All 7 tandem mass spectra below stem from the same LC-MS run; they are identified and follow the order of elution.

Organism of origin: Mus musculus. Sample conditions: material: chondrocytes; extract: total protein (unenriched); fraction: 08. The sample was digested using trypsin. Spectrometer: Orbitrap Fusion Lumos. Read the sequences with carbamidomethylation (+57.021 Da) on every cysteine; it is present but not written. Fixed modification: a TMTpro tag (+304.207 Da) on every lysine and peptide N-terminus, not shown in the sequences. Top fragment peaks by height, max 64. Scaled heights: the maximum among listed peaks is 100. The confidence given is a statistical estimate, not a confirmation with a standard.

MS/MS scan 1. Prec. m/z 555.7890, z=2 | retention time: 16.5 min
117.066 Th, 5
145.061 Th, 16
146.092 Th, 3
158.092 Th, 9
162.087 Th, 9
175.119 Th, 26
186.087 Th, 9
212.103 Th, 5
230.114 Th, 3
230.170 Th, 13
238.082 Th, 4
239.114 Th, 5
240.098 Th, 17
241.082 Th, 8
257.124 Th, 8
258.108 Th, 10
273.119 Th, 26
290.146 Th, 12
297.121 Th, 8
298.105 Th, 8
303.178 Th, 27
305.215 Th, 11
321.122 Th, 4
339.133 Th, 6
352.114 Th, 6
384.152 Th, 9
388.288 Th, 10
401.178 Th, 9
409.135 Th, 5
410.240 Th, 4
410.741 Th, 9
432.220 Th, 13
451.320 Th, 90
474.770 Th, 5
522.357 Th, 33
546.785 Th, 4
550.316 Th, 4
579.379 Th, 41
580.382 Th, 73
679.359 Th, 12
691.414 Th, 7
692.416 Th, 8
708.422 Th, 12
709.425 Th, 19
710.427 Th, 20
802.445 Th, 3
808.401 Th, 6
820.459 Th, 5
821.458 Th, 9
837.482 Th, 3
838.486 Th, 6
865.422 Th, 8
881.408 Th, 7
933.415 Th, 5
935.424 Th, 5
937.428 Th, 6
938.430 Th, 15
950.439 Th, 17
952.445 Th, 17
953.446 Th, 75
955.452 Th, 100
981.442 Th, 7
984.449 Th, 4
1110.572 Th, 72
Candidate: GSTEEGAR, probability 0.90
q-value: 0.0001
Measured neutral mass: 1109.563 Da
Peak labels: 1110.572 is parent | 303.178 is y(3) | 175.119 is y(1) | 432.220 is y(4) | 679.359 is b(4) | 305.215 is intact tag | 158.092 is y(1)-NH3 | 865.422 is b(6) | 808.401 is b(5) | 550.316 is b(3) | 546.785 is parent-H2O^2+

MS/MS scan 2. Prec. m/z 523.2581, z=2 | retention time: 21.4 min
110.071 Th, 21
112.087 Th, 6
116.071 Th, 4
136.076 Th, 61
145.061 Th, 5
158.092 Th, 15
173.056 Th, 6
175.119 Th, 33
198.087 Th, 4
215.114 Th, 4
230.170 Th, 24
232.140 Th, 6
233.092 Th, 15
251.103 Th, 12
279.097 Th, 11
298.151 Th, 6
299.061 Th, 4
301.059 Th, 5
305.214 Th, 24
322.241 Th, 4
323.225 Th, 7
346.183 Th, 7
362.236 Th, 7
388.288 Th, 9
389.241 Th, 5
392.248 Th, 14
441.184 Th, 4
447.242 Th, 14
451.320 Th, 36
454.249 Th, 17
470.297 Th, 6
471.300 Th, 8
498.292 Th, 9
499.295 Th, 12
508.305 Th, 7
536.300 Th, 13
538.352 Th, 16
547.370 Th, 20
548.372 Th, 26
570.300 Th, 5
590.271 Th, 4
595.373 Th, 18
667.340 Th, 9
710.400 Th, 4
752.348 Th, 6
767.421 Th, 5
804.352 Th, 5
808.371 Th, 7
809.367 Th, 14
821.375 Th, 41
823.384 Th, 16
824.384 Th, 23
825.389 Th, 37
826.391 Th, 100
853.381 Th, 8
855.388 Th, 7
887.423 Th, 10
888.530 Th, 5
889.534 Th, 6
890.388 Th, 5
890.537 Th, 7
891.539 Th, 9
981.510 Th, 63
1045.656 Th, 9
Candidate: SGSMM(ox)GR, probability 0.85 / SGSM(ox)MGR, probability 0.05
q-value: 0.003
From protein: Inter-alpha-trypsin inhibitor heavy chain H4 (ITIH4, Q3T052)
Measured neutral mass: 1044.502 Da
Peak labels for the first candidate: 175.119 is y(1) | 305.214 is intact tag | 158.092 is y(1)-NH3 | 392.248 is b(1) | 536.300 is b(3) | 667.340 is b(4) | 853.381 is b(6)-H2O | 508.305 is a(3) | 232.140 is y(2) | 112.087 is immonium R-NH3 | 590.271 is y(6)-CH4SO | 215.114 is y(2)-NH3

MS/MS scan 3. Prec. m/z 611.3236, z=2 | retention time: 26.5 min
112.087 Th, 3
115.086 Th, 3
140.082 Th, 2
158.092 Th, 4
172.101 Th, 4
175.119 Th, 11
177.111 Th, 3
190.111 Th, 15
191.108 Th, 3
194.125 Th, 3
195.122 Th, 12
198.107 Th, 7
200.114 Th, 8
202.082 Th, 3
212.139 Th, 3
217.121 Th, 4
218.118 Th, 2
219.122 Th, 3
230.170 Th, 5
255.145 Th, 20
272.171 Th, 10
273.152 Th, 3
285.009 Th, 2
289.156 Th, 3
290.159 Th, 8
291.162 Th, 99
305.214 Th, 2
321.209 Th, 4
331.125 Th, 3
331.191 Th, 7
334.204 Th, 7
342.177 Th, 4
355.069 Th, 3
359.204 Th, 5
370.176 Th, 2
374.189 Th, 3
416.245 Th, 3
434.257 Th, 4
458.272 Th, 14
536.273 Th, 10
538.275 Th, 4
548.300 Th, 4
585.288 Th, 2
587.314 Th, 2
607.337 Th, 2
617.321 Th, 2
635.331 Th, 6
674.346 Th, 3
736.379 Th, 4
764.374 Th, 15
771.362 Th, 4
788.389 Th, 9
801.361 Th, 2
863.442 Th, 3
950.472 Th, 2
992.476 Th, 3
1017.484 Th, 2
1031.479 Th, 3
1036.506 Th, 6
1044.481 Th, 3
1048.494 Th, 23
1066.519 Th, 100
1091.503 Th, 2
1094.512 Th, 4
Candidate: ENSEVSPR, probability 0.99
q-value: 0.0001
From protein: Inositol 1,4,5-trisphosphate-gated calcium channel ITPR3 (Itpr3, P70227)
Measured neutral mass: 1220.633 Da
Peak labels: 255.145 is y(2)-NH3 | 764.374 is b(4) | 458.272 is y(4) | 175.119 is y(1) | 272.171 is y(2) | 788.389 is y(7) | 635.331 is b(3) | 359.204 is y(3) | 342.177 is y(3)-NH3 | 434.257 is b(1) | 158.092 is y(1)-NH3 | 736.379 is a(4) | 771.362 is y(7)-NH3 | 548.300 is b(2) | 331.125 is internal NSE | 863.442 is b(5) | 112.087 is immonium R-NH3 | 674.346 is y(6) | 305.214 is intact tag | 617.321 is b(3)-H2O | 587.314 is y(5) | 607.337 is a(3) | 950.472 is b(6)

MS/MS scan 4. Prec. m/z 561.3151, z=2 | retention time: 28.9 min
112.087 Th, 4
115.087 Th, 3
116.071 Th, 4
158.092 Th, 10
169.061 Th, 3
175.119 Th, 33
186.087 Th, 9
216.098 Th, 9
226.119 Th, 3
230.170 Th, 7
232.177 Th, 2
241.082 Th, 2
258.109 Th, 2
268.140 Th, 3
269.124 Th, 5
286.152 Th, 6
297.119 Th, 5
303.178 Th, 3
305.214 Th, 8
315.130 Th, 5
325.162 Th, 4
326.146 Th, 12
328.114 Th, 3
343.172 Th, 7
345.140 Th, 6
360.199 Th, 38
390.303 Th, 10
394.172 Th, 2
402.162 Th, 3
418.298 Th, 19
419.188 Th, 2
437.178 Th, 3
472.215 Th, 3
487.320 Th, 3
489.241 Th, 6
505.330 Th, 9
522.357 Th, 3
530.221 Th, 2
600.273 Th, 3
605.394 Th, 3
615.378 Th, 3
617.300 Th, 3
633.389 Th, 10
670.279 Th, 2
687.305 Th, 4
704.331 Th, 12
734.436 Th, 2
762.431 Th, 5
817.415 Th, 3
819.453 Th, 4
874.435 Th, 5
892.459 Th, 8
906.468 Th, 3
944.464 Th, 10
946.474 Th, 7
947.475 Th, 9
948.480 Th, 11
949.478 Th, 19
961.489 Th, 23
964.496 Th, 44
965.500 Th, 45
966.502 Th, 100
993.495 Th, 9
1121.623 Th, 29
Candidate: ISQEGQR, probability 0.99
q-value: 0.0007
From protein: Trifunctional enzyme subunit alpha, mitochondrial (Hadha, Q8BMS1)
Measured neutral mass: 1120.616 Da
Peak labels: 360.199 is y(3) | 175.119 is y(1) | 1121.623 is parent | 418.298 is b(1) | 704.331 is y(6) | 390.303 is a(1) | 633.389 is b(3) | 158.092 is y(1)-NH3 | 505.330 is b(2) | 305.214 is intact tag | 343.172 is y(3)-NH3 | 345.140 is internal SQE | 489.241 is y(4) | 286.152 is y(2)-NH3 | 762.431 is b(4) | 315.130 is internal QEG | 297.119 is internal QEG-H2O | 687.305 is y(6)-NH3 | 112.087 is immonium R-NH3 | 819.453 is b(5) | 617.300 is y(5) | 605.394 is a(3) | 472.215 is y(4)-NH3 | 303.178 is y(2) | 402.162 is internal SQEG | 487.320 is b(2)-H2O | 615.378 is b(3)-H2O | 600.273 is y(5)-NH3 | 734.436 is a(4)

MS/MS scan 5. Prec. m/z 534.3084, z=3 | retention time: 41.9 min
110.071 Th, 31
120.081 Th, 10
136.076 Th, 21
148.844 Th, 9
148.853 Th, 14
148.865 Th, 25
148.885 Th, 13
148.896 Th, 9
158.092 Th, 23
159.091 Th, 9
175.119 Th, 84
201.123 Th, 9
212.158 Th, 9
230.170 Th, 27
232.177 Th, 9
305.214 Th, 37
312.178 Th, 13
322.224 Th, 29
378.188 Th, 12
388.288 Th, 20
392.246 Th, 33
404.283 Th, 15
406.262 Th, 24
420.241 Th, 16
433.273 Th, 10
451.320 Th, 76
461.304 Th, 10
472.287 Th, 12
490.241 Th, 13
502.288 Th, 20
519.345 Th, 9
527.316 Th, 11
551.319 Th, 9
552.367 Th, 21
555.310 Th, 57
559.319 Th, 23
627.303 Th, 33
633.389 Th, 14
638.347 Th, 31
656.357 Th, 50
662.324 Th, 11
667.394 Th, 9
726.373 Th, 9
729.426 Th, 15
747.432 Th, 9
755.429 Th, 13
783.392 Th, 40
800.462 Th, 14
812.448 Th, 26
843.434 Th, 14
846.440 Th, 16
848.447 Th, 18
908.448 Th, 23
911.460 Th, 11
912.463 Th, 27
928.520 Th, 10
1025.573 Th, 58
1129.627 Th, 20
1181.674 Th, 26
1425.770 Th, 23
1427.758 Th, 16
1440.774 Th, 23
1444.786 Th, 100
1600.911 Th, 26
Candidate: DRPGAAGISPTVR, probability 0.99
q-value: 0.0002
From protein: Ral guanine nucleotide dissociation stimulator-like 3 (Rgl3, Q3UYI5)
Measured neutral mass: 1599.903 Da
Peak labels: 175.119 is y(1) | 1025.573 is y(11) | 305.214 is intact tag | 392.246 is a(1) | 1600.911 is parent | 1181.674 is y(12) | 559.319 is y(5) | 158.092 is y(1)-NH3 | 1129.627 is b(9) | 420.241 is b(1) | 729.426 is y(7) | 800.462 is y(8) | 472.287 is y(4) | 928.520 is y(10)

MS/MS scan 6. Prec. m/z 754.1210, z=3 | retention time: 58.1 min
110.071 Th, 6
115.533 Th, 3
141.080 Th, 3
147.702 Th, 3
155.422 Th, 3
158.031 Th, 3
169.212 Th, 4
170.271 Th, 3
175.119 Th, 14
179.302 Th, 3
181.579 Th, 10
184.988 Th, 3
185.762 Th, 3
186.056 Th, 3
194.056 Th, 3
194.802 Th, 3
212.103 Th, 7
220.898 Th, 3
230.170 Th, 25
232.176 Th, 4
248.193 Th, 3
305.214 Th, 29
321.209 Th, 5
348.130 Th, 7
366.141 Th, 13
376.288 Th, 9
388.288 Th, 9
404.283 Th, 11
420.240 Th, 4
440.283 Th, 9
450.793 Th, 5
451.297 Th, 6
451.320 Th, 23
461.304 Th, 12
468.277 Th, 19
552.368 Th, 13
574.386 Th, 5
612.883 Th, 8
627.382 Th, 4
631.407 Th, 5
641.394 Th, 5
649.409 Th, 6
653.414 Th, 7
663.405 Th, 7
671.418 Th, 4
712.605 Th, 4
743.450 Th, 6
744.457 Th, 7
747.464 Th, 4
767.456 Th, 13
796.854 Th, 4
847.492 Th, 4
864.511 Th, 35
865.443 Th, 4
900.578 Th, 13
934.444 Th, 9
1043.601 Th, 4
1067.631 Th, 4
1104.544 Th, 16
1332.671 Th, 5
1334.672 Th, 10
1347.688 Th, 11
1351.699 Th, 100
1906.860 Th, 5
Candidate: YKPLNTAPNTTK, probability 0.99
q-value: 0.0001
From protein: Serine/threonine-protein phosphatase 1 regulatory subunit 10 (Ppp1r10, Q80W00)
Measured neutral mass: 2259.341 Da
Peak labels: 864.511 is y(5) | 305.214 is intact tag | 451.320 is y(1) | 468.277 is b(1) | 900.578 is b(2) | 767.456 is y(4) | 552.368 is y(2) | 440.283 is a(1) | 612.883 is b(5)^2+ | 653.414 is y(3) | 663.405 is b(6)^2+ | 450.793 is b(2)^2+ | 847.492 is y(5)-NH3

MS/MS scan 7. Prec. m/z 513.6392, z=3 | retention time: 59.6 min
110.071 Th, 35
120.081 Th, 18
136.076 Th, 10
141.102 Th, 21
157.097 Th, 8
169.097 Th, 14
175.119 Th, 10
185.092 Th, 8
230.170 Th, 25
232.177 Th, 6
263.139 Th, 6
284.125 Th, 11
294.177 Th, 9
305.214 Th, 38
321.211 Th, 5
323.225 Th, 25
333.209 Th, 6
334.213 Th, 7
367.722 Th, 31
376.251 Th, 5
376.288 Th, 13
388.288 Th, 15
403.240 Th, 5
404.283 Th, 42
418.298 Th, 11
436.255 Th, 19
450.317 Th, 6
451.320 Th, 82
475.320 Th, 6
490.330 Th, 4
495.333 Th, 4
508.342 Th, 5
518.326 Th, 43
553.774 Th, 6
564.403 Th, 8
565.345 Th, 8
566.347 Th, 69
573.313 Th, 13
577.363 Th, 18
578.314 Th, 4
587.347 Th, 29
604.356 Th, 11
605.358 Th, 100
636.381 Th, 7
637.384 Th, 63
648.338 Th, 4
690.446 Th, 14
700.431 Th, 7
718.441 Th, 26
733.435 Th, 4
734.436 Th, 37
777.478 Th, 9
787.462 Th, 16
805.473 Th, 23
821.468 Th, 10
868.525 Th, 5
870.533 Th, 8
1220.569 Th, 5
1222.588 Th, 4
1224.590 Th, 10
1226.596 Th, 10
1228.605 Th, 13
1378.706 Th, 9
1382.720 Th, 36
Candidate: VNSLSPADK, probability 0.99
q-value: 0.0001
From protein: Presequence protease, mitochondrial (Pitrm1, Q8K411)
Measured neutral mass: 1537.896 Da
Peak labels: 605.358 is b(3) | 451.320 is y(1) | 566.347 is y(2) | 637.384 is y(3) | 518.326 is b(2) | 404.283 is b(1) | 305.214 is intact tag | 734.436 is y(4) | 367.722 is y(4)^2+ | 587.347 is b(3)-H2O | 718.441 is b(4) | 805.473 is b(5) | 141.102 is internal PA-CO | 577.363 is a(3) | 787.462 is b(5)-H2O | 169.097 is internal PA | 690.446 is a(4) | 376.288 is a(1) | 284.125 is internal PAD | 821.468 is y(5) | 777.478 is a(5) | 157.097 is internal SP-CO | 185.092 is internal SP | 700.431 is b(4)-H2O | 490.330 is a(2)